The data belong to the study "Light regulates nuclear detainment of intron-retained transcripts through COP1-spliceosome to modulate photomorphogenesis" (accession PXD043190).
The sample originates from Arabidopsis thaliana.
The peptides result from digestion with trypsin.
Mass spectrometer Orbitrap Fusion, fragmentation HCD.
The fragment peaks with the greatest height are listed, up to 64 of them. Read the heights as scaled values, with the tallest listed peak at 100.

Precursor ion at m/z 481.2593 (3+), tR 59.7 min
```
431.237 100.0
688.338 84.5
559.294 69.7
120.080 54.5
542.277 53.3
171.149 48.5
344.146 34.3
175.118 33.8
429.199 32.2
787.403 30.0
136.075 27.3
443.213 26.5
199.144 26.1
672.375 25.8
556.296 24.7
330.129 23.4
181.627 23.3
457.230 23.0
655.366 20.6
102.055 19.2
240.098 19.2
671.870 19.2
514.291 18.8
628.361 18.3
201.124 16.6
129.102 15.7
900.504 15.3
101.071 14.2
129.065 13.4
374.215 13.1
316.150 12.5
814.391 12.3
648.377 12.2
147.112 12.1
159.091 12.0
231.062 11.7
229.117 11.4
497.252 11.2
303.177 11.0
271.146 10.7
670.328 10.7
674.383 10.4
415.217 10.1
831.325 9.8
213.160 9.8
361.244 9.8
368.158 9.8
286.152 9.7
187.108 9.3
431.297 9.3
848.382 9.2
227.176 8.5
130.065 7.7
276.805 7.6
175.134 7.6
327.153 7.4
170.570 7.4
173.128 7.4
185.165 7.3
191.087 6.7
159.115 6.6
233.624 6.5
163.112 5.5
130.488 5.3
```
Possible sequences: {"VVDDILVEQGAQR": "99%"}
PTMs: none | Formula: C61H104N18O22 | Error: -0.8 ppm | Matched intensity: 63% | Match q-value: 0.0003 | Order not fixed by the main ion series: none
Identified fragments: 431.237 [y4]; 688.338 [y6]; 559.294 [y5]; 542.277 [b5]; 171.149 [a2]; 344.146 [int(DDI)]; 175.118 [y1]; 429.199 [b4]; 787.403 [y7]; 443.213 [int(VDDI)]; 199.144 [b2]; 556.296 [y10-NH3^2+]; 330.129 [int(VDD)]; 457.230 [int(DDIL)]; 655.366 [b6]; 102.055 [immonium E]; 201.124 [int(DI-CO)]; 101.071 [immonium Q]; 129.065 [int(GA)]; 374.215 [y3]; 231.062 [int(DD)]; 229.117 [int(DI)]; 303.177 [y2]; 670.328 [y6-H2O]; 415.217 [y11^3+]; 213.160 [int(LV)]; 286.152 [y2-NH3]; 227.176 [int(IL)]; 185.165 [int(LV-CO)]